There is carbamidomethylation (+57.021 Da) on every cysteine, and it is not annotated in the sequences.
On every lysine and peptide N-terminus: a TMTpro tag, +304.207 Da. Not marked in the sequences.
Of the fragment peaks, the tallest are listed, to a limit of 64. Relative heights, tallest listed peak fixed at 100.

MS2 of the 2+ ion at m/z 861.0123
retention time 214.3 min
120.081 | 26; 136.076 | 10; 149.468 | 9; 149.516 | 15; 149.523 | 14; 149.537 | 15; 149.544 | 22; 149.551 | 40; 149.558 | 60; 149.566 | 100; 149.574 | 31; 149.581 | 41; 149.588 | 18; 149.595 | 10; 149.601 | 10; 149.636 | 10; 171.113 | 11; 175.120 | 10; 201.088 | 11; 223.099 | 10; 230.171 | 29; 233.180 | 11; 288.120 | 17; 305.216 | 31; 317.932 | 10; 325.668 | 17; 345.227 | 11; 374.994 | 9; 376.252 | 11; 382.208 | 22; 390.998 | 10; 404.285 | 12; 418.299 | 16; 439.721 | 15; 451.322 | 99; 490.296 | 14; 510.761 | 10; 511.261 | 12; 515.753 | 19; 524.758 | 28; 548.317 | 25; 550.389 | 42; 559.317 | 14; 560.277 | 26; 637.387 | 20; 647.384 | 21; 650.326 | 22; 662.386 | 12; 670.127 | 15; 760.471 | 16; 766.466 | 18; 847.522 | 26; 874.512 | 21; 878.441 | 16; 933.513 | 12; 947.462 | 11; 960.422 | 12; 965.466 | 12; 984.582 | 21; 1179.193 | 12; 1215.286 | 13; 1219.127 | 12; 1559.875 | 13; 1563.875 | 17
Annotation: 451.322 = y1 +K | 637.387 = y3 +GE | 847.522 = y5 +PL | 548.317 = b2 +GW | 647.384 = b3 +V | 760.471 = b4 +I | 874.512 = b5 +N | 305.216 = tag ion
Candidate peptides:
1) GWVINPLGEK [98%]
Elemental formula: C68[13C]14H131N15[15N]4O20
Calculated monoisotopic mass: 1720.0169 Da
Precursor error: -4.0 ppm
From protein: Anion exchange protein 2 (Slc4a2, P13808)
Position in protein: 973-982
Observed mass: 1720.010 Da
Stretches of unproven order: G1-W2, P6-L7, G8-E9

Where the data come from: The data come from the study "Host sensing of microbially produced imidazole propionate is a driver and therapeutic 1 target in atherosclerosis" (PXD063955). The sample derives from Mus musculus. Digestion: trypsin. Spectra from Orbitrap Fusion, fragmentation method HCD.